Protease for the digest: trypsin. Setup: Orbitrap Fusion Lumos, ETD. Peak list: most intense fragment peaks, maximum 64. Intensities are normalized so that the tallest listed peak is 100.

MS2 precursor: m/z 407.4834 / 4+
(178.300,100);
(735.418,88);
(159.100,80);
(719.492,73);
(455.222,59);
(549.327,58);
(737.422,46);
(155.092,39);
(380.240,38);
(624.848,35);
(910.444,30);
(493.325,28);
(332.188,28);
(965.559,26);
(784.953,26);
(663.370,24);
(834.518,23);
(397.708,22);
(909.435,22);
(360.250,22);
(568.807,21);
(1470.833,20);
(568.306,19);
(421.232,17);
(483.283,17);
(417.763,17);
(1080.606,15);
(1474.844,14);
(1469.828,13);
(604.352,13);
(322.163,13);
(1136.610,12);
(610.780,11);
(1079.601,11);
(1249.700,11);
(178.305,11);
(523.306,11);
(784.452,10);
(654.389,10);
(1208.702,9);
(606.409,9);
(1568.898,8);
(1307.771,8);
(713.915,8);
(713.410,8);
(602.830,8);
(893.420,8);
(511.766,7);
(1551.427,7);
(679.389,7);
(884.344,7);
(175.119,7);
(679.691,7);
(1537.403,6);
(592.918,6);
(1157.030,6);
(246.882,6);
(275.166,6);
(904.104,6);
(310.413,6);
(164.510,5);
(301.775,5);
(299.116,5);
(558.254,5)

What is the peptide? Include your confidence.
HKPLLIDMNKVYR
Posterior probability: 99%

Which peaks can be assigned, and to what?
155.09  c_1
159.10  z_1
175.12  y_1
275.17  z_4(2+)
322.16  z_2
332.19  z_5(2+)
360.25  c_6(2+)
380.24  c_3
397.71  z_6(2+)
417.76  c_7(2+)
421.23  z_3
455.22  z_7(2+)
483.28  c_8(2+)
493.33  c_4
511.77  z_8(2+)
549.33  z_4
568.31  z_9(2+)
568.81  z_9(2+)+i
604.35  c_10(2+)
606.41  c_5
624.85  z_10(2+)
663.37  z_5
679.39  y_5
719.49  c_6
735.42  c_12(2+)
737.42  z_12(2+)
834.52  c_7
909.44  z_7
910.44  z_7+H
965.56  c_8
1079.60  c_9
1080.61  c_9+i
1136.61  z_9+H
1249.70  z_10+H
1469.83  c_12
1470.83  c_12+i
1474.84  z_12+H

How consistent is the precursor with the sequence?
We calculate m/z 407.4842, so the error is -1.9 ppm.

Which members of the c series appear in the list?
c1, c3, c4, c5, c6, c7, c8, c9, c10 and c12.

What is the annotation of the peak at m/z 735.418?
That's c_12(2+) at m/z 735.418, in other words the first 12 residues (HKPLLIDMNKVY), charge 2+.